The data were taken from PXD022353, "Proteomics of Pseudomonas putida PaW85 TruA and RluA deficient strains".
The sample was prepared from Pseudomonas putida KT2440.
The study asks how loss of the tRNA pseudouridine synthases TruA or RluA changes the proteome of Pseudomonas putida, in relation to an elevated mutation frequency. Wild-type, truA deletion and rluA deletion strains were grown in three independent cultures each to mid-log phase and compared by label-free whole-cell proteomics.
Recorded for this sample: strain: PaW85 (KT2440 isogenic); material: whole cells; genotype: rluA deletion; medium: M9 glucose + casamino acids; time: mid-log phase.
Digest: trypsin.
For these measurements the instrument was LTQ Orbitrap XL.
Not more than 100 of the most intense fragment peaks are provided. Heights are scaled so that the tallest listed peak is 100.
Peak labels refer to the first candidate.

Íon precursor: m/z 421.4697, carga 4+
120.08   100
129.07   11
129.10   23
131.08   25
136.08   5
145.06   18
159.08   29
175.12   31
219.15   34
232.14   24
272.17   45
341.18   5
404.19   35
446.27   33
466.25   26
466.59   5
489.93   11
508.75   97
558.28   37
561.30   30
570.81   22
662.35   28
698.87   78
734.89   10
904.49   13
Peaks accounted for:
* 175.12 = y1
* 446.27 = y4
* 561.30 = y5
* 662.35 = y6
* 904.49 = y8
* 698.87 = y13^2
* 466.25 = y13^3
* 489.93 = y14^3
* 159.08 = b2
* 341.18 = b11^3
* 131.08 = a2
Proposed peptides:
1. ASGAGGQHINKTDSAIR	very strong
PTMs: none
Monoisotopic mass: 1681.8496 Da
Precursor error: +0.1 ppm
Bond coverage: 8 of 16
Protein: Peptide chain release factor 1 (prfA, A0A2S3W9Y5)
Location: 231-247